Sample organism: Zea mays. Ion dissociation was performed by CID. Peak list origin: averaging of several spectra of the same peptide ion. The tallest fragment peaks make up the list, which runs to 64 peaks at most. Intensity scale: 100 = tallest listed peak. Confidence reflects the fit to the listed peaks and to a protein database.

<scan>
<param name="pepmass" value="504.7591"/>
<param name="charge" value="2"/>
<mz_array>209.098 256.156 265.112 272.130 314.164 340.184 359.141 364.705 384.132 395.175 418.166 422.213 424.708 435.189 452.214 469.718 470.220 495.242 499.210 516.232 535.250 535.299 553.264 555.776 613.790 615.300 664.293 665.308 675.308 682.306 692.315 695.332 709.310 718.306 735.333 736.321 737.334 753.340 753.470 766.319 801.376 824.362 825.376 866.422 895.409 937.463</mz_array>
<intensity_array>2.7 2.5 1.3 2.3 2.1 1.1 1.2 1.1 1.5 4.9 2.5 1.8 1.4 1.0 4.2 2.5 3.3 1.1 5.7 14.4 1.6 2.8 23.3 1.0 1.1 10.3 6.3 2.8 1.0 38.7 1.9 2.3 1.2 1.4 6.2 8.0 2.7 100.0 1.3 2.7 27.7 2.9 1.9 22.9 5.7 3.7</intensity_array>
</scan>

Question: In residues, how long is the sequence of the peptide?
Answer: 9 residues long.

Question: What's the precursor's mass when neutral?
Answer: 1007.504 Da, which is the difference m/z − 1.00728 multiplied by 2.

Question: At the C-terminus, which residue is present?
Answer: Arginine, symbol R.

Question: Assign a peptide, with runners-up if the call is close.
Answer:
1. AAIAETYNR: almost certain

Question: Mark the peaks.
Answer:
- y6, 753.340
- y5, 682.306
- y4, 553.264
- y7, 866.422
- y6-17, 736.321
- y5-18, 664.293
- y6-18, 735.333
- y3, 452.214
- y8, 937.463
- y6-17 isotope, 737.334
- b3, 256.156
- y2-17, 272.130
- internal-IAE, 314.164
- y4-18, 535.250
- y7-18^2, 424.708
- internal-TY, 265.112
- y3-17, 435.189

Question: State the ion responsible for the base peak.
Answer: m/z 753.340 = y6; the last 6 residues (AETYNR), charge 1+.

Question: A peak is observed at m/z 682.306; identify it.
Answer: The peak at m/z 682.306 is the ion y5, which here means the last 5 residues (ETYNR), charge 1+.

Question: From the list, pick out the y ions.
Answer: y3, y4, y5, y6, y7 and y8.